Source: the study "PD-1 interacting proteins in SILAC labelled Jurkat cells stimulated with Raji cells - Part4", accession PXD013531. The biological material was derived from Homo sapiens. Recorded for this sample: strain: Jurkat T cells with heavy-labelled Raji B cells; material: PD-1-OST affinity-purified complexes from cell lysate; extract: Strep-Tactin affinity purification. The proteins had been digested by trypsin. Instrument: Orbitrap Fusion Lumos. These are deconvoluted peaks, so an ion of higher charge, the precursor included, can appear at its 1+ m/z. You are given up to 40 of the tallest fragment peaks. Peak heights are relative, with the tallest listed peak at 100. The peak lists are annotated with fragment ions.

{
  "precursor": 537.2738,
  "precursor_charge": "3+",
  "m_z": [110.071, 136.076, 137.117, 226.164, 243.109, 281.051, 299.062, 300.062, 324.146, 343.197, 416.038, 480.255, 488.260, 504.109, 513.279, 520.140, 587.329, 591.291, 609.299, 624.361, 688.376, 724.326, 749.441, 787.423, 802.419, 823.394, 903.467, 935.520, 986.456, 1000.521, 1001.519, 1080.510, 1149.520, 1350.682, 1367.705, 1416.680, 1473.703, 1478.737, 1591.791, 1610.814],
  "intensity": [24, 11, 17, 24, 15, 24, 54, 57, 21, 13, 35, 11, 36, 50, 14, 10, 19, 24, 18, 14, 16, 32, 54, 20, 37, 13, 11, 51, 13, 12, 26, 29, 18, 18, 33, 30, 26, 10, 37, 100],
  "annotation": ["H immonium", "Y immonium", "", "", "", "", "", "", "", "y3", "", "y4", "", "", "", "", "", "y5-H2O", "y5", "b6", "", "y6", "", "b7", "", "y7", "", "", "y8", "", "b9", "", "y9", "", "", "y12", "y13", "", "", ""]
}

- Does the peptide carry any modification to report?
  Yes, this peptide has a heavy SILAC label on K1 and a heavy SILAC label on R14.

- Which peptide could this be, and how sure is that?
  1. K[+8.0142]GPGLYYVDEHGTR[+10.0083] (99%)

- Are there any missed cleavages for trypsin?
  No site was missed.

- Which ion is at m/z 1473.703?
  Peak m/z 1473.703 -> y13: the last 13 residues (GPGLYYVDEHGTR), charge 1+.

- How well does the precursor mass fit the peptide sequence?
  Calculated m/z: 537.2745; error: -1.2 ppm.

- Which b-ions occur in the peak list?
  b6, b7 and b9.